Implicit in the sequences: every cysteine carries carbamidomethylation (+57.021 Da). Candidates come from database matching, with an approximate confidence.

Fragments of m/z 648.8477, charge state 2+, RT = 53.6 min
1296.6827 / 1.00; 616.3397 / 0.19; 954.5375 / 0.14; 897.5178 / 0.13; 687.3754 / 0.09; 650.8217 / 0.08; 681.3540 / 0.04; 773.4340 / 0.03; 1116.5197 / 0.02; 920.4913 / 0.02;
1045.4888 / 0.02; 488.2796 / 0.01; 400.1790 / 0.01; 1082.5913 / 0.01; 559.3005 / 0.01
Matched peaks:
| m/z | ion |
|---|---|
| 488.28 | y5 |
| 616.34 | y7 +GA |
| 687.38 | y8 +A |
| 897.52 | y10 +PL |
| 954.54 | y11 +G |
| 1082.59 | y12 +Q |
| 400.18 | b4 |
| 681.35 | b7 +PLA |
| 1296.68 | precursor |
Possible peptides: {"VDQGPLAGANLGGK": "90%"}
Modified residues: none
Calculated mass: 1295.6834 Da
Mass error: -1.9 ppm
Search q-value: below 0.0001
Residues the ladder does not order: V1-D2, P5-L6, G8-A9, N10-K14

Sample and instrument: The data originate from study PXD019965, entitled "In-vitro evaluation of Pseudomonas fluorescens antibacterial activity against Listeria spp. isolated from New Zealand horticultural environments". Species of origin: Pseudomonas fluorescens. Sample conditions: material: cells; medium: BHI broth; time: 24 h growth; extract: whole-cell lysate, tryptic digest. For digestion, trypsin was used. MS/MS acquired on TripleTOF 6600.